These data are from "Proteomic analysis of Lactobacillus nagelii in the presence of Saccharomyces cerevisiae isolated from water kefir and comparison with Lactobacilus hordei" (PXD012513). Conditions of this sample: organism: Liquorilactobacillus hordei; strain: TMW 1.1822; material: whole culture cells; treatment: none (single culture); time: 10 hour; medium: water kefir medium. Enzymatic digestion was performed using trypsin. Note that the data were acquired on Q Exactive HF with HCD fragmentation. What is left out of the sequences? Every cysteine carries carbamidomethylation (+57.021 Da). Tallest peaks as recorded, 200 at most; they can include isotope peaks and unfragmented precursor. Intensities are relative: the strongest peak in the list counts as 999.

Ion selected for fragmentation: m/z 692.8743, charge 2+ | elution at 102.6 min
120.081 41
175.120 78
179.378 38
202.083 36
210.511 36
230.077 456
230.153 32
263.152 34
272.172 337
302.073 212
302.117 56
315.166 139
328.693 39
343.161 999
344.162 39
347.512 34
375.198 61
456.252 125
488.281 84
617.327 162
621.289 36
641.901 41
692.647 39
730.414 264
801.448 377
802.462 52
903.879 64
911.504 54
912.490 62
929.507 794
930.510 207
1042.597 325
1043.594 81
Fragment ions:
175.120	y1
375.198	y3
488.281	y4
617.327	y5
730.414	y6
801.448	y7
929.507	y8
1042.597	y9
230.077	b2
343.161	b3
456.252	b4
911.504	y8-H2O
912.490	y8-NH3
202.083	a2
315.166	a3
344.162	b3 isotope
930.510	y8 isotope
1043.594	y9 isotope
Best match: NDLIQALEIAER
Certainty: 99%
Not ruled out: none in contention
Chemical formula: C59H101N17O21 | Share of listed intensity explained: 80% | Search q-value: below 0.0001 | Taxon: Liquorilactobacillus hordei | Residues whose order the peaks leave open: N1-D2, A10-E11